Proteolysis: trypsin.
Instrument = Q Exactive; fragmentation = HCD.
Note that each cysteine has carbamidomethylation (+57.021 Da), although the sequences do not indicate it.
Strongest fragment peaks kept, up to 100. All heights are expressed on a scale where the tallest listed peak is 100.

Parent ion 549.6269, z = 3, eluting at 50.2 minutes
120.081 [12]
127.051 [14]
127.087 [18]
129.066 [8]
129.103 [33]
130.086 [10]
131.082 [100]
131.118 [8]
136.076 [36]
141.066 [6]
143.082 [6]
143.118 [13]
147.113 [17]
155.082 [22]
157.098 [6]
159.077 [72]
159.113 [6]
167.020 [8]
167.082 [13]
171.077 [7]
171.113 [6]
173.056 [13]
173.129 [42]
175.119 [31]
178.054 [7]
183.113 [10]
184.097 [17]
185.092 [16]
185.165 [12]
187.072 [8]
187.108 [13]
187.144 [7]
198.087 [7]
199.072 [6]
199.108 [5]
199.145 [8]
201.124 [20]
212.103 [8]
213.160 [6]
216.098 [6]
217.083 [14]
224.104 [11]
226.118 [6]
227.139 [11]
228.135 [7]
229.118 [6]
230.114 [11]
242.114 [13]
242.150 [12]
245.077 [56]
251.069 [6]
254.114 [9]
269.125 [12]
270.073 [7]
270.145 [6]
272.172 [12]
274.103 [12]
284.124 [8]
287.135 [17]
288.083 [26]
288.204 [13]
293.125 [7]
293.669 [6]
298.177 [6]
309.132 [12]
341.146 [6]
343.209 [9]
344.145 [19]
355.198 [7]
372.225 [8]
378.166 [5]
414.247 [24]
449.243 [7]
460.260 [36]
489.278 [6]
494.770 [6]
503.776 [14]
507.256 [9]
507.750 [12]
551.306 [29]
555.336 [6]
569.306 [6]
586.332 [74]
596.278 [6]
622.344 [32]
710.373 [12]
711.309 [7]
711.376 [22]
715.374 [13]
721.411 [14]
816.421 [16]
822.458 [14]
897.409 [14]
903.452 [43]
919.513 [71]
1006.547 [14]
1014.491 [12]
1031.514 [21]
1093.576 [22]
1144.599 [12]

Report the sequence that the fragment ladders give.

For precursor m/z 549.6269 and charge 3+: neutral mass 1645.859 Da.

y series read C-terminus first; origin at water plus a proton (19.018):
y1 175.119: +156.101 = R
y2 272.172: +97.053 = P
y3 343.209: +71.037 = A
y4 414.247: +71.038 = A
y5 551.306: +137.059 = H
y6 622.344: +71.038 = A
y7 721.411: +99.067 = V
y8 822.458: +101.047 = T
y9 919.513: +97.055 = P
y10 1006.547: +87.034 = S
y11 1093.576: +87.029 = S
Step from the final y ion to the whole peptide (MH+): 553.29 = an unresolved gap

b ladder as read from the N-terminus, with a proton (1.007) as the base:
b2 159.077: +158.070 = a gap that fits A + S, or G + T (order open)
b3 230.114: +71.037 = A
b4 287.135: +57.021 = G

b 287.135 plus y 1093.576 differs from the neutral mass plus two protons by 267.16 = an unresolved gap

So far the sequence reads [158.070]AG[267.16]SSPTVAHAAPR, with masses in place of the unread parts.

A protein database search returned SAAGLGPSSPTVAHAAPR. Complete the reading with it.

158.070 Da is SA, whose residues add up to 158.069.
267.16 Da is LGP, whose residues add up to 267.158.
Peptide mass: 1645.854 Da (calculated).

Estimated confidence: firm
Assignments:
a2	131.082
b2-H2O	141.066
b2	159.077
y1	175.119
b3-H2O	212.103
internal GPS-H2O	224.104
internal GLG	228.135
b3	230.114
internal GPS	242.114
internal AGL	242.150
b4-H2O	269.125
y2	272.172
b4	287.135
internal PTV	298.177
y3	343.209
internal LGPS	355.198
y4	414.247
y9 2+	460.260
y10-H2O 2+	494.770
y10 2+	503.776
y5	551.306
y6	622.344
y7	721.411
y8	822.458
y9	919.513
y10	1006.547
y11	1093.576